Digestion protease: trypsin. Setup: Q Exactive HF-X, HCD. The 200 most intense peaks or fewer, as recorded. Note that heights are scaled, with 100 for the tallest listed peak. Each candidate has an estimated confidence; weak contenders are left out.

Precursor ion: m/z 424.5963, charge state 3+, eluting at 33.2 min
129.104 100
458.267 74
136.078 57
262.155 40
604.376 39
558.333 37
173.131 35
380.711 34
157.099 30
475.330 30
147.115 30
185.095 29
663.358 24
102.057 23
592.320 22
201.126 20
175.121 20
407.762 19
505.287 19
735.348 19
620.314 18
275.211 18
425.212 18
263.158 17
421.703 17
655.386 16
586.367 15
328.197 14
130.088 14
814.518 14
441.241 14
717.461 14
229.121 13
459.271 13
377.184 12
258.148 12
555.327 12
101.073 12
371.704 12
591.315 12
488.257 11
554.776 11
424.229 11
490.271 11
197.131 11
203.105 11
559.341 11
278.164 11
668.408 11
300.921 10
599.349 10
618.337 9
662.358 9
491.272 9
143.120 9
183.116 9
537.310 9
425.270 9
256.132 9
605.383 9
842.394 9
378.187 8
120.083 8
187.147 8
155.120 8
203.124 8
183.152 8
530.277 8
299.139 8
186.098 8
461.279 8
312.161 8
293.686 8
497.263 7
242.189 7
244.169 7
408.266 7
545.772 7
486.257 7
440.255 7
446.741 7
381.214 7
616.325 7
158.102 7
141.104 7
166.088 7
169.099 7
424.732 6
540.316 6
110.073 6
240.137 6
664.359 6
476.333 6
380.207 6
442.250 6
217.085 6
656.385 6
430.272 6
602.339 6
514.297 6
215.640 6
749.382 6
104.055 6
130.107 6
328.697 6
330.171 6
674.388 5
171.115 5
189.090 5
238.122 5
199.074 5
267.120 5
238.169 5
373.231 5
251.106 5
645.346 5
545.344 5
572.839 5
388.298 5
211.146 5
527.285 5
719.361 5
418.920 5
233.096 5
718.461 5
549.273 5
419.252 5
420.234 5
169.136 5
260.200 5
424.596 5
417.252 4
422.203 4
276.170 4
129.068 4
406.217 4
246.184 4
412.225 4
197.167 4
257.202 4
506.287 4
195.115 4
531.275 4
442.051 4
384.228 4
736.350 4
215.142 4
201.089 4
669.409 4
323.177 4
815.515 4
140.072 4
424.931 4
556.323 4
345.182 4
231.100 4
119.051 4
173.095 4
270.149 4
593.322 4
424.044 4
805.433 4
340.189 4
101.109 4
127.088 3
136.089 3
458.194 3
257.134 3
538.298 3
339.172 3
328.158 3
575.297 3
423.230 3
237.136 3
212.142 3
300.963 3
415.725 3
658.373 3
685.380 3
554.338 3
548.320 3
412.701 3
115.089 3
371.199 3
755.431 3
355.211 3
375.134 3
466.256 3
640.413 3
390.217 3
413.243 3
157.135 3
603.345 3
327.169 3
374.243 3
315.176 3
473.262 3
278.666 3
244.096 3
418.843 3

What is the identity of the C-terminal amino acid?
K, lysine.

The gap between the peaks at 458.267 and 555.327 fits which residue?
The gap comes to 97.060. The residue that fits is proline (P), residue mass 97.053.

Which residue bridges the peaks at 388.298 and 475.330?
Observed 87.032, residue mass 87.032, matched to serine (S).

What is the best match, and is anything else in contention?
KESIPLESIKK
Assignment confidence: confident, 99%
Also possible: -

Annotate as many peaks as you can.
129.104: y1-H2O
458.267: b4
604.376: y5
475.330: y4
147.115: y1
102.057: imm E
407.762: y7++
275.211: y2
586.367: y5-H2O
130.088: y1-NH3
814.518: y7
441.241: b4-NH3
717.461: y6
459.271: b4 isotope
258.148: b2
555.327: b5
278.164: b5++
668.408: b6
537.310: b5-H2O
605.383: y5 isotope
312.161: ESI-H2O internal
293.686: y5-H2O++
408.266: y7++ isotope
440.255: b4-H2O
240.137: b2-H2O
476.333: y4 isotope
430.272: a4
130.107: y1-H2O isotope
330.171: ESI internal
238.169: y4++
388.298: y3
418.920: prec-NH3+++
718.461: y6 isotope
419.252: prec-NH3+++ isotope
424.596: prec+++
257.202: y2-H2O
669.409: b6 isotope
815.515: y7 isotope
424.931: prec+++ isotope
345.182: b3
173.095: b3++
340.189: PLE internal
101.109: a1
538.298: b5-NH3
328.158: b3-NH3
554.338: b10-H2O++
640.413: a6
327.169: b3-H2O
278.666: b5++ isotope

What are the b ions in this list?
b2, b3, b4, b5 and b6.

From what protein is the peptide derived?
EbsA family protein (MX635_11465, A0AAW8RFQ9, Carnobacterium divergens), residues 82 to 92 (shared; other genes: 1).

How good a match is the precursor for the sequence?
The theoretical value, m/z 424.5905, yields a relative error of +13.7 ppm.